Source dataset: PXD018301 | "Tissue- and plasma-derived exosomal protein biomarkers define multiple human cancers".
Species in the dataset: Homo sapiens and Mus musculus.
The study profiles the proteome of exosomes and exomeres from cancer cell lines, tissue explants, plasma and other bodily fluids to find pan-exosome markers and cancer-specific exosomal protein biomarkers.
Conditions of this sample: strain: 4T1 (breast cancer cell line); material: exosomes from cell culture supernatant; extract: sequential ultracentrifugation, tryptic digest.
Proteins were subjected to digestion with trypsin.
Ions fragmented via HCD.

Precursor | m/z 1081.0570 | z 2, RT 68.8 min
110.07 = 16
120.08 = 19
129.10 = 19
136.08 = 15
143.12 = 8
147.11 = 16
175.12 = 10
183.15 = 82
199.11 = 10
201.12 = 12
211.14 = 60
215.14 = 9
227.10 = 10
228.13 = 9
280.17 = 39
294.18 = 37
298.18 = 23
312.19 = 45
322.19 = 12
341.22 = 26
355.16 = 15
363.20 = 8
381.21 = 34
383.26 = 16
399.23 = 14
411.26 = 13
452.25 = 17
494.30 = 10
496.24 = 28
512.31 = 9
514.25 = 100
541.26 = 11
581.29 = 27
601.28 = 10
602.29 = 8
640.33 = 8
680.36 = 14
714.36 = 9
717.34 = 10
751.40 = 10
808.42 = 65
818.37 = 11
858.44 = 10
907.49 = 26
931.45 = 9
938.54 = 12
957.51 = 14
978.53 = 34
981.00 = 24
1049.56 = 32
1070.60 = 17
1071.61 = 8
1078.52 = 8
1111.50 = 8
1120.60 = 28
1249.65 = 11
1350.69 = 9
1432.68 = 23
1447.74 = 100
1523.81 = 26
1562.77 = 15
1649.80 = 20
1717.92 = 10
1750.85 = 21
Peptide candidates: unidentified
Measured neutral mass: 2160.099 Da